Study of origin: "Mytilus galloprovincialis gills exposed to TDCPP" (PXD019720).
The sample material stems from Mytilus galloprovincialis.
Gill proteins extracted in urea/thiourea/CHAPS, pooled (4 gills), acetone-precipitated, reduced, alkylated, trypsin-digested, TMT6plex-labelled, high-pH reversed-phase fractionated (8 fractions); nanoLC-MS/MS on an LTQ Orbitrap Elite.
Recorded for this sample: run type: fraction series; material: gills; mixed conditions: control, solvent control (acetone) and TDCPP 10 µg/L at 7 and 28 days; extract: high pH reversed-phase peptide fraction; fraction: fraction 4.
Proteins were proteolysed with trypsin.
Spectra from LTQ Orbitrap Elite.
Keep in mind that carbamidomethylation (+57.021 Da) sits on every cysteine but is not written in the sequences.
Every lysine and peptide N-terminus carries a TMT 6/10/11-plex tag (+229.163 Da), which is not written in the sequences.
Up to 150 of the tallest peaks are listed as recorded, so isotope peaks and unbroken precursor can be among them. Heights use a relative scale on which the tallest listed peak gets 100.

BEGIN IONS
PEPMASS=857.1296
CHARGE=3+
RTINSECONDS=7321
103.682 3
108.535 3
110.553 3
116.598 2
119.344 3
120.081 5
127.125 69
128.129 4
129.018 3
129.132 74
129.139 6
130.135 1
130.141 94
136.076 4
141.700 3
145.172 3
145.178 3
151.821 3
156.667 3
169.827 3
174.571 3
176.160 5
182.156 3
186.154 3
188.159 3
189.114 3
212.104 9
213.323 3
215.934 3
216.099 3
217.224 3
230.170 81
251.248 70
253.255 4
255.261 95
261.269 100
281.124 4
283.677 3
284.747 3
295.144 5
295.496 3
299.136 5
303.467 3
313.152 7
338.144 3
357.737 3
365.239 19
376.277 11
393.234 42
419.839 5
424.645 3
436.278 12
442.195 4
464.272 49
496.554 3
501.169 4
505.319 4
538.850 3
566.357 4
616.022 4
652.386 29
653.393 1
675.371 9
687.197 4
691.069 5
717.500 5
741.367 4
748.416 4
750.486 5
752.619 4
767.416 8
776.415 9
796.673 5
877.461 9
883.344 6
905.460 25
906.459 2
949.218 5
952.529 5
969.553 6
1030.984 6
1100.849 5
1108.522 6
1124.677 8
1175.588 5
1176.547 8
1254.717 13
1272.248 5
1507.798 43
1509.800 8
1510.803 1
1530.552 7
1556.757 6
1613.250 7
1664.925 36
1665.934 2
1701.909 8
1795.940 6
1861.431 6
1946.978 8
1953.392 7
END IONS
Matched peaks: y1 at 376.277; y2 at 505.319; y3 at 652.386; y4 at 767.416; y5 at 1124.677; y10 at 1664.925; b1 at 393.234; b2 at 464.272; b4 at 675.371; b5 at 776.415; b6 at 905.460; a1 at 365.239; a2 at 436.278; a5 at 748.416; a6 at 877.461; internal PNS-H2O at 281.124; internal PNS at 299.136; internal PNT at 313.152; internal PNTE at 442.195; imm. F at 120.081; imm. Y at 136.076; intact tag at 230.170; reporter at 127.125; reporter at 128.129; reporter at 129.132; reporter at 129.139; reporter at 130.135; reporter at 130.141; y3 M+1 at 653.393; b6 M+1 at 906.459; y10 M+1 at 1665.934
Proposed peptides:
1. YAPNTEPNSIEKDFEK, 0.99
Modified residues: only the fixed ones | Elemental formula: C107[13C]12H184N23[15N]3O36 | Error: -0.4 ppm | Order not fixed by the main ion series: P3-N4, P7-E11